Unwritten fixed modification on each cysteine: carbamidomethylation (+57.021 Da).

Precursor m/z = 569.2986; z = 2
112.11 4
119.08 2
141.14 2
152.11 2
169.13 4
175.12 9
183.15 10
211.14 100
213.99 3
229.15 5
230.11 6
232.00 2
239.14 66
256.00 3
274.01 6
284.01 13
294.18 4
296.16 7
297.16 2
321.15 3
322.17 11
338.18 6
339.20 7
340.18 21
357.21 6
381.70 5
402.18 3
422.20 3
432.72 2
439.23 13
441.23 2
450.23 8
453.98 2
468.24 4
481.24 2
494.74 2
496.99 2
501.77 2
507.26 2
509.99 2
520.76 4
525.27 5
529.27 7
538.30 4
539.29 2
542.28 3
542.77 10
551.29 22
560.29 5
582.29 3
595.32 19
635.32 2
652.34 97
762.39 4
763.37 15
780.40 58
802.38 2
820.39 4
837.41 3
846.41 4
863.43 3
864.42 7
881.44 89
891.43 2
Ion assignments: y1 (175.12), y2 (338.18), y3 (439.23), y4 (538.30), y5 (595.32), y6 (652.34), y7 (780.40), y8 (881.44), y8^2 (441.23), y2-NH3 (321.15), y3-NH3 (422.20), y6-NH3 (635.32), y7-H2O (762.39), y7-NH3 (763.37), y7-H2O^2 (381.70), y8-H2O (863.43), y8-NH3 (864.42), y8-NH3^2 (432.72), b2-H2O (239.14), b3-H2O (340.18), b4-H2O (468.24), b5-H2O (525.27), b6-H2O (582.29), a2 (229.15), precursor-H2O^2 (560.29), internal-TQ (230.11)
Sequence: (ac)-TLTQGGVTYR (prob. 99%)
Formula: C49H80N14O17
Error: +0.1 ppm
Backbone bonds with an ion: 8 of 9
Protein: Four and a half LIM domains protein 3 (FHL3, Q13643)
Taxon: Homo sapiens
Measured neutral mass: 1136.583 Da
Stretches of unproven order: T1-L2

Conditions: Species of origin: Homo sapiens. Proteins were proteolysed with trypsin. How were the ions fragmented? By HCD.